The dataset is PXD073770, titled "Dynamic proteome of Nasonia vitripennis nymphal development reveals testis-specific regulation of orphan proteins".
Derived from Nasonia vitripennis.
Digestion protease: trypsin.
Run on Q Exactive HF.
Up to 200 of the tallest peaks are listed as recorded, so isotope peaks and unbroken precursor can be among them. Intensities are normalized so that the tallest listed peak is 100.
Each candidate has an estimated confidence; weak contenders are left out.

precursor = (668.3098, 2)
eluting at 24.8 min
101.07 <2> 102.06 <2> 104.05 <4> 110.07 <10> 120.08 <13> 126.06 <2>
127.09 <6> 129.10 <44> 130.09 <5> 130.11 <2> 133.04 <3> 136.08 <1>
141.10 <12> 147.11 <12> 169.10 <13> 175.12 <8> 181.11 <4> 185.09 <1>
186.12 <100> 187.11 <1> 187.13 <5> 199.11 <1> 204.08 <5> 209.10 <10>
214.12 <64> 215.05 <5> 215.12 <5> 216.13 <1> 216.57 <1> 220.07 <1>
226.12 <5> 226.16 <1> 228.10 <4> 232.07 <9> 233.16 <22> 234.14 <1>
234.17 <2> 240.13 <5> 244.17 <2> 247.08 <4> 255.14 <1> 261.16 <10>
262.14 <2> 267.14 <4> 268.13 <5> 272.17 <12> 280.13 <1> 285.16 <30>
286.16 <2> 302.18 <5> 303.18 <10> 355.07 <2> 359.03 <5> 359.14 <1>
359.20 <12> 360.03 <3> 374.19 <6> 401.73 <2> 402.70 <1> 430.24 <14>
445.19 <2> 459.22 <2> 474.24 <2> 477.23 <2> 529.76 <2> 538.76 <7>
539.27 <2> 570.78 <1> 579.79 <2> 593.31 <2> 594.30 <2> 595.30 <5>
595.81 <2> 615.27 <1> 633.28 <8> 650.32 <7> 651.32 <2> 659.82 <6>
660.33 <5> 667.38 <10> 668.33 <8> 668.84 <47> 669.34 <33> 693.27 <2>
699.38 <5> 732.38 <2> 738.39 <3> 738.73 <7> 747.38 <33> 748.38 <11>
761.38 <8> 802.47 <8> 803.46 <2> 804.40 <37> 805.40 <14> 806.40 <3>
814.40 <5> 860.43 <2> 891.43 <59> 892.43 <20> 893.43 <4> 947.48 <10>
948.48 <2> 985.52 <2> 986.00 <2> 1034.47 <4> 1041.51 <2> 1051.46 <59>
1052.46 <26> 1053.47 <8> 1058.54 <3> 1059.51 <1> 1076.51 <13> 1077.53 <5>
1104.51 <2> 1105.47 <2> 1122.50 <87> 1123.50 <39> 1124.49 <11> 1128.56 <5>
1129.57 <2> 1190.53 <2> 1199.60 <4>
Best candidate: NVAC(cam)SGPGYASPR
Reliability: high, 99%
PTMs: carbamidomethylation on C4
Elemental formula: C55H86N18O19S
Monoisotopic mass: 1334.6037 Da
Share of listed intensity explained: 58%
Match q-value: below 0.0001
Annotation: 186.12 is a2, 1122.50 is y11, 214.12 is b2, 1051.46 is y10, 891.43 is y9, 1123.50 is y11 M+1, 804.40 is y8, 747.38 is y7, 285.16 is b3, 1052.46 is y10 M+1, 892.43 is y9 M+1, 805.40 is y8 M+1, 430.24 is y4, 359.20 is y3, 272.17 is y2, 748.38 is y7 M+1, 232.07 is int AC(cam), 1053.47 is y10 M+2, 175.12 is y1, 650.32 is y6, 374.19 is y7++, 268.13 is b3-NH3, 215.12 is b2 M+1, 204.08 is int AC(cam)-CO, 187.13 is a2 M+1, 267.14 is b3-H2O, 893.43 is y9 M+2, 806.40 is y8 M+2, 133.04 is imm C(cam), 1105.47 is y11-NH3, 286.16 is b3 M+1, 402.70 is y8++, 255.14 is y2-NH3, 136.08 is imm Y, 185.09 is int SP